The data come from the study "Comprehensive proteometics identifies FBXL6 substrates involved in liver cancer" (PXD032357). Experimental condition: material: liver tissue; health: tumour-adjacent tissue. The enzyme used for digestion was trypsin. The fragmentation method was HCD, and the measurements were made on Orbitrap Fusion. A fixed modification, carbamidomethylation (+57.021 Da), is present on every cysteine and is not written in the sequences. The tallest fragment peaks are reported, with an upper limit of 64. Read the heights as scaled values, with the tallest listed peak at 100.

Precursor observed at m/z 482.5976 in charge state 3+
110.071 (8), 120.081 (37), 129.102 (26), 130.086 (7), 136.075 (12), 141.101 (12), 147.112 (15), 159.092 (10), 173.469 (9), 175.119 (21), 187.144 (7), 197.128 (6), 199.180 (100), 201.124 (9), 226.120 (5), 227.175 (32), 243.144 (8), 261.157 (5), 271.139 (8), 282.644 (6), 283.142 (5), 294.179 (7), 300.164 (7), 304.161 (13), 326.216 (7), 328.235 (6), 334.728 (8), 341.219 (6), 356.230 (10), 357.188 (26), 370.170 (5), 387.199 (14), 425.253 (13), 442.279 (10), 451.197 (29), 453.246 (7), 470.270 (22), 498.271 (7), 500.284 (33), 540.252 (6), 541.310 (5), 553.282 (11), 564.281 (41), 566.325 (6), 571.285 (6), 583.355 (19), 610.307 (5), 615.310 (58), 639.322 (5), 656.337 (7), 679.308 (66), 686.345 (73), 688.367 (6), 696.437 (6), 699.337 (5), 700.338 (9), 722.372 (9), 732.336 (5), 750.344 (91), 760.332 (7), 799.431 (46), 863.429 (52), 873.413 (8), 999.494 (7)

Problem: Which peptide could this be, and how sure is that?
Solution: LLNK(+114.04)LADLM(+15.99)ER (secure, 99%)

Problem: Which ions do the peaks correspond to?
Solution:
175.119  y1
199.180  a2
227.175  b2
282.644  y4(2+)
304.161  y2
328.235  K(+114.04)L-CO internal
341.219  b3
356.230  K(+114.04)L internal
357.188  NK(+114.04) internal
387.199  y3-CH4SO
451.197  y3
470.270  LNK(+114.04) internal
500.284  y4-CH4SO
541.310  NK(+114.04)LA internal
553.282  y8(2+)
564.281  y4
566.325  b4-NH3
583.355  b4
610.307  y9(2+)
615.310  y5-CH4SO
679.308  y5
686.345  y6-CH4SO
696.437  b5
732.336  y6-H2O
750.344  y6
799.431  y7-CH4SO
863.429  y7

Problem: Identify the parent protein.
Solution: Aldehyde dehydrogenase 1A1 (Aldh1a1, P24549), residues 88 to 98 (shared; other genes: 1).